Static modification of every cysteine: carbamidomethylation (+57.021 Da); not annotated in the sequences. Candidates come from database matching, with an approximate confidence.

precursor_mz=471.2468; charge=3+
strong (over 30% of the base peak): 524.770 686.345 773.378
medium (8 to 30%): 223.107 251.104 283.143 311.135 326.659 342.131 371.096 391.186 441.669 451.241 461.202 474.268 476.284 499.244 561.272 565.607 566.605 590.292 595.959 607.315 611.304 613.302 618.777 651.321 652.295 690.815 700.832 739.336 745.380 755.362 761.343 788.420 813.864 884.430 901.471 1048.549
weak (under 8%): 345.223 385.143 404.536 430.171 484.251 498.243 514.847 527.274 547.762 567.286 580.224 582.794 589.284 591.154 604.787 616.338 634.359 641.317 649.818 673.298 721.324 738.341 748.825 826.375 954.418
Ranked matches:
#1 ISYFKSPDEIGR - 0.99
PTMs: none
Calculated mass: 1410.7143 Da
Precursor mass error: +3.0 ppm
Explained intensity: 45%
Bonds covered: 9 of 11
Taxon: Flavobacterium johnsoniae
Stretches of unproven order: I10-R12
Marked peaks: internal-SY-CO = 223.11 | internal-SY = 251.10 | internal-PDE = 342.13 | y3 = 345.22 | y10^3+ = 404.54 | y8^2+ = 451.24 | y4 = 474.27 | y9^2+ = 524.77 | y5 = 589.28 | y11-NH3^2+ = 641.32 | y11^2+ = 649.82 | y6 = 686.35 | y7-H2O = 755.36 | y7 = 773.38 | y8-NH3 = 884.43 | y8 = 901.47 | y9 = 1048.55

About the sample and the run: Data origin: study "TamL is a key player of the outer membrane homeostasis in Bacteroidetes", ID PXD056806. Material from Flavobacterium johnsoniae was analysed. Recorded for this sample: medium: CYE medium. Protein cleavage by trypsin. The measurements were made on timsTOF Pro.